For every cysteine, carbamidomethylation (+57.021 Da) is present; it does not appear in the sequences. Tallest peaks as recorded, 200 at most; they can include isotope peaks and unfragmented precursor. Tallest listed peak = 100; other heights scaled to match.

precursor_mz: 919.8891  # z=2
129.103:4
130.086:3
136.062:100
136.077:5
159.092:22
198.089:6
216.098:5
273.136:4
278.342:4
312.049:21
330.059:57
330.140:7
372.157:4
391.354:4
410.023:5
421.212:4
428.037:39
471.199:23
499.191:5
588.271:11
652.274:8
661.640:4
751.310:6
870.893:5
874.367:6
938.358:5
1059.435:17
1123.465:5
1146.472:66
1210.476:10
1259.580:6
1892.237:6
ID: QSNWLSGQNGDEGGSM(ox)R [probable]
Mods: oxidation on M16
Theoretical neutral mass: 1837.7649 Da
Error: -0.7 ppm
Intensity explained: 32%
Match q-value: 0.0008
Precursor neutral mass: 1837.764 Da
Residues whose order the peaks leave open: Q1-S2, W4-L5, S6-Q8, N9-D11, E12-R17
Peaks accounted for: 159.092 [imm(W)], 198.089 [b(2)-H2O], 216.098 [b(2)], 330.140 [b(3)], 499.191 [b(4)-NH3], 588.271 [y(6)-CH4SO], 652.274 [y(6)], 874.367 [y(9)-CH4SO], 938.358 [y(9)], 1146.472 [y(12)-CH4SO], 1210.476 [y(12)]

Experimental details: The protease used was trypsin.